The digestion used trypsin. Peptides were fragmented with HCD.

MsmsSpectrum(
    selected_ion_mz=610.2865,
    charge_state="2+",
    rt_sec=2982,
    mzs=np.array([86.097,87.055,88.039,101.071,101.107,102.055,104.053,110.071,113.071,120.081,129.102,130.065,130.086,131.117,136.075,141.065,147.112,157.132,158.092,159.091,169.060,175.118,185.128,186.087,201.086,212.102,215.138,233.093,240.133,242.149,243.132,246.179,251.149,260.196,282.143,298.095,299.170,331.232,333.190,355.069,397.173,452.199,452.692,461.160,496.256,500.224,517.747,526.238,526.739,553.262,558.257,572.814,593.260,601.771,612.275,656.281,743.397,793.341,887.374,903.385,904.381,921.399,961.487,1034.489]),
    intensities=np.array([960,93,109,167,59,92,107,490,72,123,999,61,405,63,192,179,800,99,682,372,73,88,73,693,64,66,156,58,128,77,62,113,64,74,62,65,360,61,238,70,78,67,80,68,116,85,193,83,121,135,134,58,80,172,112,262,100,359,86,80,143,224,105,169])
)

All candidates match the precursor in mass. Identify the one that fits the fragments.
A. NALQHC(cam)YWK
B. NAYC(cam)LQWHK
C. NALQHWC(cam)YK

It's A: NALQHC(cam)YWK. Compare the matched b and y ions: 13 for A, 5 for B and 10 for C.

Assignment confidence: 99%
Fragment annotation: 129.102: y1-H2O | 86.097: immonium L/I | 147.112: y1 | 186.087: b2 | 158.092: a2 | 110.071: immonium H | 130.086: y1-NH3 | 159.091: immonium W | 299.170: b3 | 793.341: y5 | 656.281: y4 | 333.190: y2 | 921.399: y6 | 517.747: y7(2+) | 136.075: immonium Y | 601.771: parent-NH3(2+) | 1034.489: y7 | 101.071: immonium Q | 904.381: y6-NH3 | 553.262: y8(2+) | 496.256: y3 | 157.132: int(AL-CO) | 87.055: a1 | 887.374: b7 | 452.692: y6-NH3(2+) | 397.173: y5(2+) | 242.149: int(LQ) | 169.060: b2-NH3 | 185.128: int(AL) | 461.160: int(HC(cam)Y) | 298.095: int(HC(cam)) | 282.143: b3-NH3 | 101.107: immonium K